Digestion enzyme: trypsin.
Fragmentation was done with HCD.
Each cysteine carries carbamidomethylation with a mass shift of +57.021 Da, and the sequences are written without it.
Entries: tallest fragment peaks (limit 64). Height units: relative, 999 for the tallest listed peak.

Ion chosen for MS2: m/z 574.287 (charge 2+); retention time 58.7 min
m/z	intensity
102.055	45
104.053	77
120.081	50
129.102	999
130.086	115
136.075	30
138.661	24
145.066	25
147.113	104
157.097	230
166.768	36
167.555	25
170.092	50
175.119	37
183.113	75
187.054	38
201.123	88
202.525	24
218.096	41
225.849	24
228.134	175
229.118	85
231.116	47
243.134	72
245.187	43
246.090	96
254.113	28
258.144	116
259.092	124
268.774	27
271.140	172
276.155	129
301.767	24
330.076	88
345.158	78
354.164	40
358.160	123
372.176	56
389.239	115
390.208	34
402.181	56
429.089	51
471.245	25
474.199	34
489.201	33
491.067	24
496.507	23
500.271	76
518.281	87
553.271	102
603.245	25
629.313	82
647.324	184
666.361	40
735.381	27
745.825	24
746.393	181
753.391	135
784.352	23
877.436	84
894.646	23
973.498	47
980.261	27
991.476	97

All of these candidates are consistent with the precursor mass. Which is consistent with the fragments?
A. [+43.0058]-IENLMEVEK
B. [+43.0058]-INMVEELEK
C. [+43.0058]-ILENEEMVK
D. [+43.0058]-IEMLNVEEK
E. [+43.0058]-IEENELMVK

[+43.0058]-INMVEELEK, labeled B. How many b and y ions match? 4 for A, 11 for B, 3 for C, 4 for D and 3 for E.

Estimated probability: 99%
Peak annotations: 147.113 is y1+ | 276.155 is y2+ | 389.239 is y3+ | 518.281 is y4+ | 647.324 is y5+ | 746.393 is y6+ | 877.436 is y7+ | 991.476 is y8+ | 157.097 is b1+ | 271.140 is b2+ | 402.181 is b3+ | 130.086 is y1-NH3+ | 258.144 is y2-H2O+ | 500.271 is y4-H2O+ | 629.313 is y5-H2O+ | 254.113 is b2-NH3+ | 129.102 is a1+ | 201.123 is int(VE-CO) | 218.096 is int(NM-CO) | 229.118 is int(VE) | 231.116 is int(MV) | 243.134 is int(EL) | 246.090 is int(NM) | 259.092 is int(EE) | 345.158 is int(NMV) | 354.164 is int(EEL-H2O) | 358.160 is int(VEE) | 372.176 is int(EEL) | 471.245 is int(VEEL) | 474.199 is int(NMVE) | 489.201 is int(MVEE) | 102.055 is imm(E) | 104.053 is imm(M)